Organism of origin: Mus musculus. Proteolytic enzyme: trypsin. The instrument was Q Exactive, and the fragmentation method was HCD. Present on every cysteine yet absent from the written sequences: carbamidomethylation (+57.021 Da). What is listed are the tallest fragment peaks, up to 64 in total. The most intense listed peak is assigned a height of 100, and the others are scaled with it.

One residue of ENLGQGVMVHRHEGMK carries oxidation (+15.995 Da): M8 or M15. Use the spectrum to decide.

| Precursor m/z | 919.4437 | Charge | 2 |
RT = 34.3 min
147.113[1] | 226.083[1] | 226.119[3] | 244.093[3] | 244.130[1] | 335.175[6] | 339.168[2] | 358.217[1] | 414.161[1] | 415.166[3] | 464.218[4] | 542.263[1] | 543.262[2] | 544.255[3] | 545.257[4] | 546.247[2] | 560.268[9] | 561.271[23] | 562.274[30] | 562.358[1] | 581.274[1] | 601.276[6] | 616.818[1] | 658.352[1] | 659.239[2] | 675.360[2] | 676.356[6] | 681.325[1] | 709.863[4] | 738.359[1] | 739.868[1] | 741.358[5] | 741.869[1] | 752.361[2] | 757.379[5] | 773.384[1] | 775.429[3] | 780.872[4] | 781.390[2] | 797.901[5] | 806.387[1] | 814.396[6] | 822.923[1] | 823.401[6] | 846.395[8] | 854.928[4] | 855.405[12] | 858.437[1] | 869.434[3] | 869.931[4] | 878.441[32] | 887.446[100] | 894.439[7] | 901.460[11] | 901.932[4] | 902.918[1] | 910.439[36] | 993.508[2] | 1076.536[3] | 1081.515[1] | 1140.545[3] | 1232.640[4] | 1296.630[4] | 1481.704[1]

The modified site is M8, giving ENLGQGVM[+15.9949]VHRHEGMK. The evidence from y3 at 335.175, y5 at 601.276 and y7 at 894.439 fits M8 and not M15.

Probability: 99%
Peak labels:
- 147.113: y1
- 335.175: y3
- 464.218: y4
- 601.276: y5
- 757.379: y6
- 894.439: y7
- 993.508: y8
- 1140.545: y9
- 1296.630: y11
- 1481.704: y13
- 741.358: y13++
- 797.901: y14++
- 854.928: y15++
- 244.093: b2
- 542.263: b5
- 1081.515: b10
- 752.361: b13++
- 780.872: b14++
- 846.395: b15++
- 1232.640: y11-CH4SO
- 822.923: y15-CH4SO++
- 226.083: b2-H2O
- 339.168: b3-H2O
- 581.274: b6-H2O
- 681.325: b7-NH3
- 781.390: b8-CH4SO
- 887.446: p-CH4SO++
- 910.439: p-H2O++
- 560.268: HRHE internal